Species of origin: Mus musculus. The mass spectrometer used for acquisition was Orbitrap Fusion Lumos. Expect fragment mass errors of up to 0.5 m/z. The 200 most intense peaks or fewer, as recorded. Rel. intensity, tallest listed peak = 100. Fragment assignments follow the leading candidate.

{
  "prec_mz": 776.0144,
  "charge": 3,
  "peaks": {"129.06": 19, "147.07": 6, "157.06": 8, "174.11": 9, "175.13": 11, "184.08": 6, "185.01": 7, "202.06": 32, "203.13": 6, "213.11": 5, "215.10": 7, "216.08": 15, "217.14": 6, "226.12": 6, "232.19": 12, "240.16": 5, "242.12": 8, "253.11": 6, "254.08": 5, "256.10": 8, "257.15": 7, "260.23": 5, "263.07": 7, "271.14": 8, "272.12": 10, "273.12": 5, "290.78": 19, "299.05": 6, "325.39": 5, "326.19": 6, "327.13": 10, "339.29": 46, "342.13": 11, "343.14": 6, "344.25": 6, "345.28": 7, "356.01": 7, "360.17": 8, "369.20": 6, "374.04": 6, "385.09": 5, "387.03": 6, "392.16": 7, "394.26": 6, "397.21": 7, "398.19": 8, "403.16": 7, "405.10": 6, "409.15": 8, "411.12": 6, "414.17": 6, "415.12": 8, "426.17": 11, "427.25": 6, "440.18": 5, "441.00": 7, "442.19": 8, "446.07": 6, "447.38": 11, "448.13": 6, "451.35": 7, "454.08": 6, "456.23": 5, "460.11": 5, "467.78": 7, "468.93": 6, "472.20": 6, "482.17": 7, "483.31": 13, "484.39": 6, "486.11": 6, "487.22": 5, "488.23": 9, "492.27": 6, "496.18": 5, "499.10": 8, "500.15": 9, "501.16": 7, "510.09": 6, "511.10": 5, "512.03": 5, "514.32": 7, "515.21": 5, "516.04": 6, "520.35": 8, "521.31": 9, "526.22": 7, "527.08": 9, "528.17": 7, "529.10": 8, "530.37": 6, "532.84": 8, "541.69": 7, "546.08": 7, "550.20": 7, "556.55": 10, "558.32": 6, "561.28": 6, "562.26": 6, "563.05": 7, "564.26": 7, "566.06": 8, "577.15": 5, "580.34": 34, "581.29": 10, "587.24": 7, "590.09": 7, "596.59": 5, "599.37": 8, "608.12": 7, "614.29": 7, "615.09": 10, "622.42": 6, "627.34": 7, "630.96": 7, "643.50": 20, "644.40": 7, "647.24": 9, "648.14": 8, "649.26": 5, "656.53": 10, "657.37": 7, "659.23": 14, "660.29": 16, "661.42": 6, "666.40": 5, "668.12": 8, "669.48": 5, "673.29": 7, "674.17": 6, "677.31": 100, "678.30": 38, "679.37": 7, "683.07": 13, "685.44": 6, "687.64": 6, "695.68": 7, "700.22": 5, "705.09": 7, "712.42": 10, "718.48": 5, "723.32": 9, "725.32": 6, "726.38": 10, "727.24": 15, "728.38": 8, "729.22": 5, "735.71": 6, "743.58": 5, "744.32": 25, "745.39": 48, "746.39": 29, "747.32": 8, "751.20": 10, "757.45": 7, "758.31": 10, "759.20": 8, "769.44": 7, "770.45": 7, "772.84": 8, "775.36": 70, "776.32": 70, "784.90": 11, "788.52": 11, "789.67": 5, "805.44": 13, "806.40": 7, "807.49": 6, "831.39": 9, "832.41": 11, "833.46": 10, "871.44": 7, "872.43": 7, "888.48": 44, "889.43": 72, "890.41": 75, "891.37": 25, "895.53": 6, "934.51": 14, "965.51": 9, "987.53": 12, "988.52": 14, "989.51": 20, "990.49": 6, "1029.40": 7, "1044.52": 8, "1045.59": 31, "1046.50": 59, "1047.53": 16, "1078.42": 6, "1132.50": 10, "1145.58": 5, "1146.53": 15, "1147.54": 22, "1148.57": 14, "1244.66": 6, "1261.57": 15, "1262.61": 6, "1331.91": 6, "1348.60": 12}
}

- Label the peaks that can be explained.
  * 175.13 = y1
* 272.12 = y2
* 426.17 = y4
* 483.31 = y5
* 242.12 = y5^2
* 580.34 = y6
* 290.78 = y6^2
* 677.31 = y7
* 339.29 = y7^2
* 805.44 = y8
* 934.51 = y9
* 216.08 = b2
* 685.44 = b6
* 566.06 = b11^2
* 157.06 = y1-18
* 409.15 = y4-17
* 660.29 = y7-17
* 327.13 = b3-17
* 581.29 = y6 13C
* 661.42 = y7-17 13C
* 678.30 = y7 13C
* 806.40 = y8 13C

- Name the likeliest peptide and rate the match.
  QSKPEDSASAEDM(+15.99)EQPPGPGPR (confidence 99%)

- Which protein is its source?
  Gem-associated protein 5 (Gemin5, Q8BX17), residues 1313 to 1334.

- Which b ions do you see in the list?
  b2, b6 and b11.

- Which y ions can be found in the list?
  y1, y2, y4, y5, y6, y7, y8 and y9.

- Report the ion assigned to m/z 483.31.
  The signal at m/z 483.31 is annotated y5: the last 5 residues (GPGPR), charge 1+.